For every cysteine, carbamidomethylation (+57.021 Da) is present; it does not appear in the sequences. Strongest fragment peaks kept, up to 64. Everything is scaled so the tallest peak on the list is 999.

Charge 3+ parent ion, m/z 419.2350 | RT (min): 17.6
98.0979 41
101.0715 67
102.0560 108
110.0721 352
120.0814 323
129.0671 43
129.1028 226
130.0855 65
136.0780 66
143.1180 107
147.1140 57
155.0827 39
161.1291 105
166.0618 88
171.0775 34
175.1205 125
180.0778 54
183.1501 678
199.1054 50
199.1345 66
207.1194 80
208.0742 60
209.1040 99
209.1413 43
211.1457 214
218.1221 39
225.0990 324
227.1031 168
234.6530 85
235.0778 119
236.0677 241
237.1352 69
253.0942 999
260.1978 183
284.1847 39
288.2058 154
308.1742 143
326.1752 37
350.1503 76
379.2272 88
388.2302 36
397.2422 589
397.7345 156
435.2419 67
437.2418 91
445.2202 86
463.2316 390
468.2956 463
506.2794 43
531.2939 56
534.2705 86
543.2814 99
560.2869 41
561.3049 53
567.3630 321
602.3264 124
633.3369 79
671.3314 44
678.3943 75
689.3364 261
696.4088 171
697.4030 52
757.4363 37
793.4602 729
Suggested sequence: unidentified

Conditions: In terms of species, the sample is from Homo sapiens. Recorded for this sample: material: kidney biopsy, formalin-fixed paraffin-embedded; clinical group: focal segmental glomerulosclerosis (children). Digestion of the proteins employed trypsin. Mass spectrometer: Q Exactive HF. Fragmentation method: HCD.